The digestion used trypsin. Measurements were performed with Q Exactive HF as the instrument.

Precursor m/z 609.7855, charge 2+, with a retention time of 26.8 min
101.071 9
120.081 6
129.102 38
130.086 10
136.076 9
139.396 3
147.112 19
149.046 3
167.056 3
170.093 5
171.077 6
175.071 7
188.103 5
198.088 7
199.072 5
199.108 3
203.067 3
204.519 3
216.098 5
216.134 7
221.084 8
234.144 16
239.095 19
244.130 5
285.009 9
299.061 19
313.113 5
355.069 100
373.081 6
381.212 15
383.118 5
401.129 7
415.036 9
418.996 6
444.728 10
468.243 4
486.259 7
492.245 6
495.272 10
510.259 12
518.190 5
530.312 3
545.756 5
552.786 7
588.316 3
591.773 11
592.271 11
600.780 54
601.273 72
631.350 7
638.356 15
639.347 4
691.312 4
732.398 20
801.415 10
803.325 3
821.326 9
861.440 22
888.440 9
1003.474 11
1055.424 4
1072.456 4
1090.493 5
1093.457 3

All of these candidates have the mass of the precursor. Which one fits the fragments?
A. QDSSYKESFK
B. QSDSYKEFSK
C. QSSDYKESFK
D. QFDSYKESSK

B

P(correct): 0.99
Interpreted peaks: 147.11 = y1 +K, 234.14 = y2 +S, 381.21 = y3 +F, 510.26 = y4 +E, 638.36 = y5 +K, 801.42 = y6 +Y, 888.44 = y7 +S, 444.73 = y7²⁺, 1003.47 = y8 +D, 1090.49 = y9 +S, 545.76 = y9²⁺, 216.10 = b2 +QS, 1072.46 = b9, 129.10 = y1-H2O, 130.09 = y1-NH3, 216.13 = y2-H2O, 492.25 = y4-H2O, 198.09 = b2-H2O, 199.07 = b2-NH3, 313.11 = b3-H2O, 401.13 = b4-NH3, 691.31 = b6-H2O, 821.33 = b7-NH3, 1055.42 = b9-NH3, 101.07 = a1, 188.10 = a2, 600.78 = prec-H2O²⁺, 601.27 = prec-NH3²⁺, 175.07 = int. SD-CO, 203.07 = int. SD, 120.08 = immonium F, 136.08 = immonium Y
Likely also present: IDKETTANIGR, 2+, precursor 609.33. Ions: 486.26 = b4, 631.35 = y6, 732.40 = y7, 861.44 = y8